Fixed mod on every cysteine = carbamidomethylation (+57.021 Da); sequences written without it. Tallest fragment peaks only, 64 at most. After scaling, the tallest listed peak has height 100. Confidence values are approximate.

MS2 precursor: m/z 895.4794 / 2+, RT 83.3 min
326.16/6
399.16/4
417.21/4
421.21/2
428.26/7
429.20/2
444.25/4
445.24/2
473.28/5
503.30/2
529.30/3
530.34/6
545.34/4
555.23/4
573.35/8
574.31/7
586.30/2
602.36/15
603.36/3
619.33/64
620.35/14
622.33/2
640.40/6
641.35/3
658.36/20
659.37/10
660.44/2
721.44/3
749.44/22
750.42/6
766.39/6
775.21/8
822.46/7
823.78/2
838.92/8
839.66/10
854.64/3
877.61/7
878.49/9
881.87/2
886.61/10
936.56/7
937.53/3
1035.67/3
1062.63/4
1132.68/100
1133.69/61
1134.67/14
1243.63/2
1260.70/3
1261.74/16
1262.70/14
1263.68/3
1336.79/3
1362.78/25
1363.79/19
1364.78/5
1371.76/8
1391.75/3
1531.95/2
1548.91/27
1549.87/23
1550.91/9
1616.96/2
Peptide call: IKWTEPVNYELLER
Posterior probability: 0.99
Calculated mass: 1788.9410 Da
Precursor error: +1.8 ppm
Bond coverage: 10 of 13
From protein: YdhG-like domain-containing protein (HNR31_001921, A0A7V9Z6Y1)
Location: 92-105
Neutral mass: 1788.944 Da
Order not shown by the fragments: Y9-E10, L12-R14
Annotation:
m/z 417.21: y3
m/z 530.34: y4
m/z 822.46: y6
m/z 936.56: y7
m/z 1035.67: y8
m/z 1132.68: y9
m/z 1261.74: y10
m/z 1362.78: y11
m/z 1548.91: y12
m/z 775.21: y12(2+)
m/z 838.92: y13(2+)
m/z 428.26: b3
m/z 529.30: b4
m/z 658.36: b5
m/z 854.64: b7
m/z 1260.70: b10
m/z 640.40: b5-18
m/z 886.61: precursor-18(2+)
m/z 429.20: b3 13C
m/z 937.53: y7 13C
m/z 1133.69: y9 13C
m/z 1262.70: y10 13C
m/z 1363.79: y11 13C
m/z 1549.87: y12 13C

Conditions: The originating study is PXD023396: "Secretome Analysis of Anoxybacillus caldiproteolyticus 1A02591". This one is from Thermaerobacillus caldiproteolyticus. Conditions of this sample: strain: 1A02591; material: culture supernatant (secretome); medium: casein medium (0.3% casein, 0.2% yeast extract, artificial seawater, pH 7.5); time: 12 h growth at 55°C; extract: TCA/acetone precipitated proteins, trypsin digest; genome: JAEILW000000000. Proteolysis: trypsin. Note that the data were acquired on LTQ Orbitrap Elite with CID fragmentation. Fragment masses are of low resolution, good to about 0.5 m/z.